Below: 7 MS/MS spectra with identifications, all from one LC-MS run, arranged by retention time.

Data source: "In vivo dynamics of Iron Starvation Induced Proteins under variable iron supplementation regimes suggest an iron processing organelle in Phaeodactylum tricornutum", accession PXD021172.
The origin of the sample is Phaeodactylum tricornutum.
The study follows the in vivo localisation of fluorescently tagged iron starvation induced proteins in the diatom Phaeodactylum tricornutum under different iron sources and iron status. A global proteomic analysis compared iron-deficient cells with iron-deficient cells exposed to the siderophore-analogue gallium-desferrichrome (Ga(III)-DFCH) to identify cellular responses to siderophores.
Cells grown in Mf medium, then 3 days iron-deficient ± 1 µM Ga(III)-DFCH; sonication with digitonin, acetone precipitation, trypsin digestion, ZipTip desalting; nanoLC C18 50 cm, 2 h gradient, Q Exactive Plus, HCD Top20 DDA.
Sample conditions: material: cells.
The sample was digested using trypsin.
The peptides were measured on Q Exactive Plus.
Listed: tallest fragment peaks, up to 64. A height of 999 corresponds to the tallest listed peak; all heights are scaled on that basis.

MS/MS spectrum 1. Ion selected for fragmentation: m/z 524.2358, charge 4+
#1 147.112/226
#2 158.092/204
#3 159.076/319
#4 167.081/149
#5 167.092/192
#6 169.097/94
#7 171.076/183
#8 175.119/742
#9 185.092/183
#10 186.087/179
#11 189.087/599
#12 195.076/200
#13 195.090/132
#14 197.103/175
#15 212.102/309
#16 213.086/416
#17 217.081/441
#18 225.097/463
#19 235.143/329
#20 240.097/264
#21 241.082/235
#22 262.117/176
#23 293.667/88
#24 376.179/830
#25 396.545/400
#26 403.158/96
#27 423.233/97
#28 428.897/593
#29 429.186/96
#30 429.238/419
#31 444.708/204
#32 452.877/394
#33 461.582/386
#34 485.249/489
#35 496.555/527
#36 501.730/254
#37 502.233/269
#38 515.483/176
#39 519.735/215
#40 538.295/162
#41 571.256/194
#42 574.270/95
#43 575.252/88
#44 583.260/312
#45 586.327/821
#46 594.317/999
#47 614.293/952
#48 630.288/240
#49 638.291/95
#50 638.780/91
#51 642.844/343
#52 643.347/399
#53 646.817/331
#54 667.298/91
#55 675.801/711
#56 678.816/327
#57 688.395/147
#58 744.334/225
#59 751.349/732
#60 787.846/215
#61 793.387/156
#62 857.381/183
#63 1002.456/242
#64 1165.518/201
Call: QEYVSHGQYGGHHEYFR
Estimated confidence: 99%
Elemental formula: C94H124N28O28; Error: +0.1 ppm; Organism: Phaeodactylum tricornutum; Measured neutral mass: 2092.914 Da
Annotation:
#1 147.112/226 ?
#2 158.092/204 y(1)-NH3
#3 159.076/319 ?
#4 167.081/149 ?
#5 167.092/192 ?
#6 169.097/94 ?
#7 171.076/183 ?
#8 175.119/742 y(1)
#9 185.092/183 ?
#10 186.087/179 int GQ
#11 189.087/599 ?
#12 195.076/200 ?
#13 195.090/132 ?
#14 197.103/175 int SH-CO
#15 212.102/309 ?
#16 213.086/416 ?
#17 217.081/441 ?
#18 225.097/463 int SH
#19 235.143/329 ?
#20 240.097/264 b(2)-H2O
#21 241.082/235 b(2)-NH3
#22 262.117/176 ?
#23 293.667/88 ?
#24 376.179/830 y(5)++
#25 396.545/400 ?
#26 403.158/96 b(3)-H2O
#27 423.233/97 ?
#28 428.897/593 ?
#29 429.186/96 ?
#30 429.238/419 ?
#31 444.708/204 y(6)++
#32 452.877/394 ?
#33 461.582/386 ?
#34 485.249/489 y(3)
#35 496.555/527 y(12)+++
#36 501.730/254 y(8)++
#37 502.233/269 b(4)-H2O
#38 515.483/176 ?
#39 519.735/215 parent-H2O++++
#40 538.295/162 ?
#41 571.256/194 ?
#42 574.270/95 ?
#43 575.252/88 b(10)++
#44 583.260/312 y(9)++
#45 586.327/821 ?
#46 594.317/999 ?
#47 614.293/952 y(4)
#48 630.288/240 ?
#49 638.291/95 y(10)-H2O++
#50 638.780/91 y(10)-NH3++
#51 642.844/343 ?
#52 643.347/399 ?
#53 646.817/331 ?
#54 667.298/91 ?
#55 675.801/711 y(11)++
#56 678.816/327 ?
#57 688.395/147 ?
#58 744.334/225 b(6)
#59 751.349/732 y(5)
#60 787.846/215 y(13)++
#61 793.387/156 ?
#62 857.381/183 ?
#63 1002.456/242 y(8)
#64 1165.518/201 y(9)

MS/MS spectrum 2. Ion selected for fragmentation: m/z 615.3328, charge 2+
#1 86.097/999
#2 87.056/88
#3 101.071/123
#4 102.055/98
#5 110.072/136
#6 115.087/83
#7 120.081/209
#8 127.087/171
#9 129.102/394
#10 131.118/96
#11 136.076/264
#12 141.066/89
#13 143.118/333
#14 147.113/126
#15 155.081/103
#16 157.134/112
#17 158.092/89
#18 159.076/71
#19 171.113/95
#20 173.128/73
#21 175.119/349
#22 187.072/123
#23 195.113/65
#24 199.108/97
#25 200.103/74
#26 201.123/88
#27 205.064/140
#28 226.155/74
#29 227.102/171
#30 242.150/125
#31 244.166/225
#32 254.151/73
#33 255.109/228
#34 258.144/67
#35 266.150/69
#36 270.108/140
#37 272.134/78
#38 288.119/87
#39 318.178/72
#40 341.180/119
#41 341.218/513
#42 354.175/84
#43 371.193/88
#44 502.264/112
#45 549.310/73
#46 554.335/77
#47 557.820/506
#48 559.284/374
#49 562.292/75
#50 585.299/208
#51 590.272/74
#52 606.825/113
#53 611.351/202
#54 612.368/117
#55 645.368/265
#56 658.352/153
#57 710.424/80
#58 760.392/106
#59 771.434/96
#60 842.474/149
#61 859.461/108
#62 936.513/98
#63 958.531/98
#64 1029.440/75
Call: DRVVDALNATR
Estimated confidence: 99%
Elemental formula: C50H88N18O18; Error: -1.1 ppm; Organism: Phaeodactylum tricornutum; Measured neutral mass: 1228.651 Da
Annotation:
#1 86.097/999 L/I immonium
#2 87.056/88 N immonium
#3 101.071/123 ?
#4 102.055/98 ?
#5 110.072/136 ?
#6 115.087/83 ?
#7 120.081/209 ?
#8 127.087/171 ?
#9 129.102/394 ?
#10 131.118/96 ?
#11 136.076/264 ?
#12 141.066/89 ?
#13 143.118/333 ?
#14 147.113/126 ?
#15 155.081/103 ?
#16 157.134/112 ?
#17 158.092/89 y(1)-NH3
#18 159.076/71 ?
#19 171.113/95 ?
#20 173.128/73 ?
#21 175.119/349 y(1)
#22 187.072/123 ?
#23 195.113/65 ?
#24 199.108/97 ?
#25 200.103/74 ?
#26 201.123/88 ?
#27 205.064/140 ?
#28 226.155/74 ?
#29 227.102/171 ?
#30 242.150/125 ?
#31 244.166/225 ?
#32 254.151/73 ?
#33 255.109/228 b(2)-NH3
#34 258.144/67 ?
#35 266.150/69 ?
#36 270.108/140 ?
#37 272.134/78 b(2)
#38 288.119/87 ?
#39 318.178/72 ?
#40 341.180/119 ?
#41 341.218/513 ?
#42 354.175/84 b(3)-NH3
#43 371.193/88 ?
#44 502.264/112 ?
#45 549.310/73 y(10)-NH3++
#46 554.335/77 ?
#47 557.820/506 y(10)++
#48 559.284/374 ?
#49 562.292/75 ?
#50 585.299/208 b(5)
#51 590.272/74 ?
#52 606.825/113 parent-NH3++
#53 611.351/202 ?
#54 612.368/117 ?
#55 645.368/265 y(6)
#56 658.352/153 ?
#57 710.424/80 ?
#58 760.392/106 y(7)
#59 771.434/96 ?
#60 842.474/149 ?
#61 859.461/108 y(8)
#62 936.513/98 ?
#63 958.531/98 y(9)
#64 1029.440/75 ?

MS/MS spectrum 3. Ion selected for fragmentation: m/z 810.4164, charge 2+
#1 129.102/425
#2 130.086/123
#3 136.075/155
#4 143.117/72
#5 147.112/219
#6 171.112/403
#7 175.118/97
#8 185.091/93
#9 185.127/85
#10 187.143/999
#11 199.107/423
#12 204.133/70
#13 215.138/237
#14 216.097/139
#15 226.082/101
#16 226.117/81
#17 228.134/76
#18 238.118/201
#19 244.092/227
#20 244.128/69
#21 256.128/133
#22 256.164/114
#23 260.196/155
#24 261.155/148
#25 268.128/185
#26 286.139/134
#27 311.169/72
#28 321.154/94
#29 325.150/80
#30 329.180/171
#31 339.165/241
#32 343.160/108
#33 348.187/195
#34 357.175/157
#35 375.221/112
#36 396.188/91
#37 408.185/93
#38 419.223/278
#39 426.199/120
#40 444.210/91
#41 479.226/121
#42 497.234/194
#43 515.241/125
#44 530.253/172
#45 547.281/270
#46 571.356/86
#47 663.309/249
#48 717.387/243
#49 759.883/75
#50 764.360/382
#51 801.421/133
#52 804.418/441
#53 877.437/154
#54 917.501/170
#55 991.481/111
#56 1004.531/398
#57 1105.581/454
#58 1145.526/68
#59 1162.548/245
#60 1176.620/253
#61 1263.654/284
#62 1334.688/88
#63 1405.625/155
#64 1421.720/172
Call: TPSASATSLSGIQASNK
Estimated confidence: 99%
Elemental formula: C66H114N20O27; Error: +1.2 ppm; Organism: Phaeodactylum tricornutum; Measured neutral mass: 1618.818 Da
Annotation:
#1 129.102/425 y(1)-H2O
#2 130.086/123 y(1)-NH3
#3 136.075/155 ?
#4 143.117/72 ?
#5 147.112/219 y(1)
#6 171.112/403 a(2)
#7 175.118/97 ?
#8 185.091/93 int PS
#9 185.127/85 ?
#10 187.143/999 ?
#11 199.107/423 b(2)
#12 204.133/70 ?
#13 215.138/237 ?
#14 216.097/139 ?
#15 226.082/101 ?
#16 226.117/81 ?
#17 228.134/76 ?
#18 238.118/201 int PSA-H2O
#19 244.092/227 ?
#20 244.128/69 y(2)-NH3
#21 256.128/133 int PSA
#22 256.164/114 ?
#23 260.196/155 ?
#24 261.155/148 y(2)
#25 268.128/185 b(3)-H2O
#26 286.139/134 b(3)
#27 311.169/72 ?
#28 321.154/94 ?
#29 325.150/80 ?
#30 329.180/171 ?
#31 339.165/241 b(4)-H2O
#32 343.160/108 int PSAS
#33 348.187/195 y(3)
#34 357.175/157 b(4)
#35 375.221/112 ?
#36 396.188/91 ?
#37 408.185/93 ?
#38 419.223/278 y(4)
#39 426.199/120 b(5)-H2O
#40 444.210/91 b(5)
#41 479.226/121 ?
#42 497.234/194 b(6)-H2O
#43 515.241/125 b(6)
#44 530.253/172 y(5)-NH3
#45 547.281/270 y(5)
#46 571.356/86 ?
#47 663.309/249 ?
#48 717.387/243 y(7)
#49 759.883/75 y(16)++
#50 764.360/382 ?
#51 801.421/133 ?
#52 804.418/441 y(8)
#53 877.437/154 ?
#54 917.501/170 y(9)
#55 991.481/111 ?
#56 1004.531/398 y(10)
#57 1105.581/454 y(11)
#58 1145.526/68 ?
#59 1162.548/245 ?
#60 1176.620/253 y(12)
#61 1263.654/284 y(13)
#62 1334.688/88 y(14)
#63 1405.625/155 ?
#64 1421.720/172 y(15)
Likely co-fragmented peptide: TINEGNNLTC[+57.0215]QDLK (2+), giving b(2) 215.14, y(2) 260.20, b(3) 329.18, y(3) 375.22, y(5) 663.31, y(6) 764.36, y(7) 877.44, y(8) 991.48, y(10) 1162.55, y(12) 1405.63

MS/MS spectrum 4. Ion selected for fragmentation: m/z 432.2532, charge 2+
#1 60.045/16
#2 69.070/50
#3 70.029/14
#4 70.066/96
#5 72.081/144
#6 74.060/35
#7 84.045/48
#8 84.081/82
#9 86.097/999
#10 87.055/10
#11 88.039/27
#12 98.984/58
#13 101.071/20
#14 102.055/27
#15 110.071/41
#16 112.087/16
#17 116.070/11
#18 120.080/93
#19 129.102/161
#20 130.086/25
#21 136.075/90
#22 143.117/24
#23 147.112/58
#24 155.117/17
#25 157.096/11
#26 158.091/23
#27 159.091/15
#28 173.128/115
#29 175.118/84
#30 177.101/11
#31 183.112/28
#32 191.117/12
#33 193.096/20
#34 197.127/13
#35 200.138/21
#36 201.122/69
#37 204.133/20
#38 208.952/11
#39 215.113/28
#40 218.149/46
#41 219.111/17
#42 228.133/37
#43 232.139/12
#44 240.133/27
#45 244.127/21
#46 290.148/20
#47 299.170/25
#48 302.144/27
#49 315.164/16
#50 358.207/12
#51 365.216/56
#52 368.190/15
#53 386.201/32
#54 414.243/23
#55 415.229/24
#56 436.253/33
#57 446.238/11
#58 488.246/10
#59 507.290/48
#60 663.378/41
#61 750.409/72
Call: ISGVAAFAK
Estimated confidence: 99%
Elemental formula: C40H66N10O11; Error: +0.7 ppm; Organism: Phaeodactylum tricornutum; Measured neutral mass: 862.492 Da
Annotation:
#1 60.045/16 S immonium
#2 69.070/50 ?
#3 70.029/14 ?
#4 70.066/96 ?
#5 72.081/144 V immonium
#6 74.060/35 ?
#7 84.045/48 ?
#8 84.081/82 K-NH3 immonium
#9 86.097/999 L/I immonium
#10 87.055/10 ?
#11 88.039/27 ?
#12 98.984/58 ?
#13 101.071/20 ?
#14 102.055/27 ?
#15 110.071/41 ?
#16 112.087/16 ?
#17 116.070/11 ?
#18 120.080/93 F immonium
#19 129.102/161 y(1)-H2O
#20 130.086/25 y(1)-NH3
#21 136.075/90 ?
#22 143.117/24 ?
#23 147.112/58 y(1)
#24 155.117/17 ?
#25 157.096/11 int GV
#26 158.091/23 ?
#27 159.091/15 ?
#28 173.128/115 a(2)
#29 175.118/84 ?
#30 177.101/11 ?
#31 183.112/28 b(2)-H2O
#32 191.117/12 int AF-CO
#33 193.096/20 ?
#34 197.127/13 ?
#35 200.138/21 y(2)-H2O
#36 201.122/69 b(2)
#37 204.133/20 ?
#38 208.952/11 ?
#39 215.113/28 ?
#40 218.149/46 y(2)
#41 219.111/17 int AF
#42 228.133/37 int GVA
#43 232.139/12 ?
#44 240.133/27 b(3)-H2O
#45 244.127/21 int SGV
#46 290.148/20 int AAF
#47 299.170/25 int GVAA
#48 302.144/27 ?
#49 315.164/16 int SGVA
#50 358.207/12 ?
#51 365.216/56 y(3)
#52 368.190/15 ?
#53 386.201/32 ?
#54 414.243/23 ?
#55 415.229/24 ?
#56 436.253/33 y(4)
#57 446.238/11 ?
#58 488.246/10 ?
#59 507.290/48 y(5)
#60 663.378/41 y(7)
#61 750.409/72 y(8)

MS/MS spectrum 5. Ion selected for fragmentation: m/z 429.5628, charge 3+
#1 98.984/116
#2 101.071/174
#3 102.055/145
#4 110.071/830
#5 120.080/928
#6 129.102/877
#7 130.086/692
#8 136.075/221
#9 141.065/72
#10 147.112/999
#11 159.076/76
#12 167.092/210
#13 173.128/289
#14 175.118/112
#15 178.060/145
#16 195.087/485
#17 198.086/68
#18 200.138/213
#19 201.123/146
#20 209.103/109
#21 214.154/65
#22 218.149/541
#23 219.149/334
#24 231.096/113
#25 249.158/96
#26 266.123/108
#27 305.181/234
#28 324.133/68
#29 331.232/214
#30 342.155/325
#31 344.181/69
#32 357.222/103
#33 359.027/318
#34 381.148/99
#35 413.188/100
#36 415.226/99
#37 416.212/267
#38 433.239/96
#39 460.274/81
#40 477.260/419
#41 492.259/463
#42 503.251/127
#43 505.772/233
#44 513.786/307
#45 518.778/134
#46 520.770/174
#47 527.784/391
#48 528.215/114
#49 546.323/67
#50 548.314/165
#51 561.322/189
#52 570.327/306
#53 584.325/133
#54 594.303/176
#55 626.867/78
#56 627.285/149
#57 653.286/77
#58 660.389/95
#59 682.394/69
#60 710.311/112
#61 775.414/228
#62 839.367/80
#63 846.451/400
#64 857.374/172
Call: VFGHADVTELAK
Estimated confidence: 99%
Elemental formula: C58H91N15O18; Error: -0.1 ppm; Organism: Phaeodactylum tricornutum; Measured neutral mass: 1285.667 Da
Annotation:
#1 98.984/116 ?
#2 101.071/174 ?
#3 102.055/145 E immonium
#4 110.071/830 H immonium
#5 120.080/928 F immonium
#6 129.102/877 y(1)-H2O
#7 130.086/692 y(1)-NH3
#8 136.075/221 ?
#9 141.065/72 ?
#10 147.112/999 y(1)
#11 159.076/76 ?
#12 167.092/210 int GH-CO
#13 173.128/289 ?
#14 175.118/112 ?
#15 178.060/145 ?
#16 195.087/485 int GH
#17 198.086/68 ?
#18 200.138/213 y(2)-H2O
#19 201.123/146 y(2)-NH3
#20 209.103/109 int HA
#21 214.154/65 ?
#22 218.149/541 y(2)
#23 219.149/334 a(2)
#24 231.096/113 int TE
#25 249.158/96 ?
#26 266.123/108 int GHA
#27 305.181/234 ?
#28 324.133/68 ?
#29 331.232/214 y(3)
#30 342.155/325 int FGH
#31 344.181/69 int TEL
#32 357.222/103 ?
#33 359.027/318 ?
#34 381.148/99 int GHAD
#35 413.188/100 int FGHA
#36 415.226/99 ?
#37 416.212/267 ?
#38 433.239/96 ?
#39 460.274/81 y(4)
#40 477.260/419 ?
#41 492.259/463 y(9)++
#42 503.251/127 ?
#43 505.772/233 ?
#44 513.786/307 ?
#45 518.778/134 ?
#46 520.770/174 y(10)++
#47 527.784/391 ?
#48 528.215/114 ?
#49 546.323/67 ?
#50 548.314/165 ?
#51 561.322/189 y(5)
#52 570.327/306 ?
#53 584.325/133 ?
#54 594.303/176 y(11)++
#55 626.867/78 ?
#56 627.285/149 b(6)
#57 653.286/77 ?
#58 660.389/95 y(6)
#59 682.394/69 ?
#60 710.311/112 ?
#61 775.414/228 y(7)
#62 839.367/80 ?
#63 846.451/400 y(8)
#64 857.374/172 ?
Likely co-fragmented peptide: SLRPLDRDTILQSAK (4+), giving y(3) 305.18, b(3) 357.22, y(4) 433.24, y(5) 546.32

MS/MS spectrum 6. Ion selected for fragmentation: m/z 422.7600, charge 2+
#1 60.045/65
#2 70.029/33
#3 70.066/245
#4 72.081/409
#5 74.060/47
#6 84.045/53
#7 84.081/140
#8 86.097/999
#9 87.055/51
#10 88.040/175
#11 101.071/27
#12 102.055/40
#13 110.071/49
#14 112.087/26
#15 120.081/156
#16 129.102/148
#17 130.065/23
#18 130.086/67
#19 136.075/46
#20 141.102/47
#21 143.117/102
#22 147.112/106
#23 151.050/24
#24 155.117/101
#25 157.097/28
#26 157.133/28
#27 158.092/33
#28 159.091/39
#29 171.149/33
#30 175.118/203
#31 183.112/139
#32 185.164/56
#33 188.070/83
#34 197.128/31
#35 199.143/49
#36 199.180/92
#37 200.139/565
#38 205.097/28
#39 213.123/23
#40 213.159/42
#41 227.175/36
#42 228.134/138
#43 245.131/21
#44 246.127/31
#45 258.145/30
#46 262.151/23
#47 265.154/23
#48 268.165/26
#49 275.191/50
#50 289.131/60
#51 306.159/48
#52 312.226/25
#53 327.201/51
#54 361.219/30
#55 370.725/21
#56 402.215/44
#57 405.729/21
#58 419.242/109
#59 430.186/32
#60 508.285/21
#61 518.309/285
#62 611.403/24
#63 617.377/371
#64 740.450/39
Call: NLVVLMR
Estimated confidence: 90%
Elemental formula: C37H69N11O9S; Error: +6.4 ppm; Measured neutral mass: 843.505 Da
Annotation:
#1 60.045/65 ?
#2 70.029/33 ?
#3 70.066/245 ?
#4 72.081/409 V immonium
#5 74.060/47 ?
#6 84.045/53 ?
#7 84.081/140 ?
#8 86.097/999 L/I immonium
#9 87.055/51 a(1)
#10 88.040/175 ?
#11 101.071/27 ?
#12 102.055/40 ?
#13 110.071/49 ?
#14 112.087/26 R-NH3 immonium
#15 120.081/156 ?
#16 129.102/148 ?
#17 130.065/23 ?
#18 130.086/67 ?
#19 136.075/46 ?
#20 141.102/47 ?
#21 143.117/102 ?
#22 147.112/106 ?
#23 151.050/24 ?
#24 155.117/101 ?
#25 157.097/28 ?
#26 157.133/28 ?
#27 158.092/33 y(1)-NH3
#28 159.091/39 ?
#29 171.149/33 int VV-CO
#30 175.118/203 y(1)
#31 183.112/139 ?
#32 185.164/56 int LV-CO
#33 188.070/83 ?
#34 197.128/31 ?
#35 199.143/49 int VV
#36 199.180/92 ?
#37 200.139/565 a(2)
#38 205.097/28 ?
#39 213.123/23 ?
#40 213.159/42 int LV
#41 227.175/36 ?
#42 228.134/138 b(2)
#43 245.131/21 int LM
#44 246.127/31 ?
#45 258.145/30 ?
#46 262.151/23 ?
#47 265.154/23 ?
#48 268.165/26 ?
#49 275.191/50 ?
#50 289.131/60 y(2)-NH3
#51 306.159/48 y(2)
#52 312.226/25 int LVV
#53 327.201/51 b(3)
#54 361.219/30 ?
#55 370.725/21 ?
#56 402.215/44 y(3)-NH3
#57 405.729/21 ?
#58 419.242/109 y(3)
#59 430.186/32 ?
#60 508.285/21 ?
#61 518.309/285 y(4)
#62 611.403/24 ?
#63 617.377/371 y(5)
#64 740.450/39 ?

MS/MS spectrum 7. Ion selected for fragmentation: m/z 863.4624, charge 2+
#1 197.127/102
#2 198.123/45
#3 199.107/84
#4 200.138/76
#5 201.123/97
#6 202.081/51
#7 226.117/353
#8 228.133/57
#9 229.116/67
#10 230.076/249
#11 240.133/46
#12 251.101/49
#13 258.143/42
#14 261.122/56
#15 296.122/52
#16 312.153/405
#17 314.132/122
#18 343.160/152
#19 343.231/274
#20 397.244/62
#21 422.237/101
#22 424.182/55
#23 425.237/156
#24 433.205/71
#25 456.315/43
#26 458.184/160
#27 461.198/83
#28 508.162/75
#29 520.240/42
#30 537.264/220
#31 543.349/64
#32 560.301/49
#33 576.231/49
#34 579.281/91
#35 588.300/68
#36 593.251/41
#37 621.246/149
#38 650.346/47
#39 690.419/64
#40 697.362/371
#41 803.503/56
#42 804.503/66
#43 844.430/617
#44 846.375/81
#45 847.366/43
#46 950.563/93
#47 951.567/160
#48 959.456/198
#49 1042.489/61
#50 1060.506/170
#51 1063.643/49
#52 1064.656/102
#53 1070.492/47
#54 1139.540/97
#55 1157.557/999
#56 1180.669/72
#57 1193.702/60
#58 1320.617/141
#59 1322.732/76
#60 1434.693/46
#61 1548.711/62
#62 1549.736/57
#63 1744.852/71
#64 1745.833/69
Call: IGSM[+15.9949]EEIFLFSLPVK
Estimated confidence: 90%
Elemental formula: C81H128N16O23S; Error: +2.5 ppm; Organism: Phaeodactylum tricornutum; Measured neutral mass: 1724.910 Da
Annotation:
#1 197.127/102 ?
#2 198.123/45 ?
#3 199.107/84 ?
#4 200.138/76 ?
#5 201.123/97 ?
#6 202.081/51 ?
#7 226.117/353 ?
#8 228.133/57 ?
#9 229.116/67 ?
#10 230.076/249 ?
#11 240.133/46 b(3)-H2O
#12 251.101/49 ?
#13 258.143/42 b(3)
#14 261.122/56 ?
#15 296.122/52 ?
#16 312.153/405 ?
#17 314.132/122 ?
#18 343.160/152 ?
#19 343.231/274 y(3)
#20 397.244/62 ?
#21 422.237/101 ?
#22 424.182/55 ?
#23 425.237/156 ?
#24 433.205/71 ?
#25 456.315/43 y(4)
#26 458.184/160 ?
#27 461.198/83 ?
#28 508.162/75 ?
#29 520.240/42 ?
#30 537.264/220 ?
#31 543.349/64 y(5)
#32 560.301/49 ?
#33 576.231/49 ?
#34 579.281/91 ?
#35 588.300/68 ?
#36 593.251/41 ?
#37 621.246/149 ?
#38 650.346/47 ?
#39 690.419/64 y(6)
#40 697.362/371 ?
#41 803.503/56 y(7)
#42 804.503/66 ?
#43 844.430/617 ?
#44 846.375/81 ?
#45 847.366/43 ?
#46 950.563/93 y(8)
#47 951.567/160 ?
#48 959.456/198 ?
#49 1042.489/61 ?
#50 1060.506/170 ?
#51 1063.643/49 y(9)
#52 1064.656/102 ?
#53 1070.492/47 ?
#54 1139.540/97 ?
#55 1157.557/999 ?
#56 1180.669/72 ?
#57 1193.702/60 ?
#58 1320.617/141 ?
#59 1322.732/76 ?
#60 1434.693/46 ?
#61 1548.711/62 ?
#62 1549.736/57 ?
#63 1744.852/71 ?
#64 1745.833/69 ?